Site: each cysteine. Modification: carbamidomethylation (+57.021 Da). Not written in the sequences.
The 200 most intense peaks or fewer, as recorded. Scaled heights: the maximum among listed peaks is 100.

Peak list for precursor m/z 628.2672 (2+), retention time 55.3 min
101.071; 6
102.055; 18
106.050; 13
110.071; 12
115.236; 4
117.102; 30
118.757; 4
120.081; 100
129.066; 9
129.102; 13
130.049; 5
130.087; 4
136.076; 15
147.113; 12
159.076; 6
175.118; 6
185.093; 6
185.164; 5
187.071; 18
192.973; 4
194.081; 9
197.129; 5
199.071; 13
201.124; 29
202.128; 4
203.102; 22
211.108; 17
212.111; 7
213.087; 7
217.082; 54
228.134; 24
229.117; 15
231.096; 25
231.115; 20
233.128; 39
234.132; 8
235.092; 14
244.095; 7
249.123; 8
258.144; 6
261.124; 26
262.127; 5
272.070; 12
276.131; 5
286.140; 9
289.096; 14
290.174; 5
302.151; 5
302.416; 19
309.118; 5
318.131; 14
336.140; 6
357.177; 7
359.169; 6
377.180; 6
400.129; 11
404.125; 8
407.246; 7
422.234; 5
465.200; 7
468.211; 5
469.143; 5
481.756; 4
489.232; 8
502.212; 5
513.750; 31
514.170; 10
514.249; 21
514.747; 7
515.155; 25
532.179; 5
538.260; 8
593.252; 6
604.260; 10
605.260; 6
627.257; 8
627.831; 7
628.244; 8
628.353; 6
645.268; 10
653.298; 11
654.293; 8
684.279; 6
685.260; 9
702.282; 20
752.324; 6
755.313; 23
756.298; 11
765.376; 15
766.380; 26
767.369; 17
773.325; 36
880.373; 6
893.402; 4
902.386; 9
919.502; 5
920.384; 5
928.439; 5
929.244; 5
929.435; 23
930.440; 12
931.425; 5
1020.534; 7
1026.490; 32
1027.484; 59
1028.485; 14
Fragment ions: 101.071: a1; 102.055: Imm-E; 106.050: y1; 120.081: Imm-F; 217.082: y2-H2O; 235.092: y2; 272.070: b2-NH3; 276.131: int GAF; 286.140: int DLG; 289.096: b2; 318.131: y3-H2O; 336.140: y3; 357.177: int QDL; 377.180: int GAFT; 400.129: b3-NH3; 404.125: int CQD; 465.200: y4-H2O; 514.170: b4-H2O; 515.155: b4-NH3; 532.179: b4; 593.252: y6-H2O; 645.268: b5; 684.279: b6-H2O; 685.260: b6-NH3; 702.282: b6; 755.313: b7-H2O; 756.298: b7-NH3; 773.325: b7; 902.386: b8-H2O; 920.384: b8
ID: QCQDLGAFTES, probability 0.99
Modified residues: only the fixed ones | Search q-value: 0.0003 | Taxon: Homo sapiens | Cleavage: one end was not made by the enzyme

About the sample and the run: The sample derives from Homo sapiens. Experimental condition: material: synovial fluid; clinical group: knee osteoarthritis. The protease here was trypsin. Fragmentation by HCD; spectra measured on Q Exactive HF-X.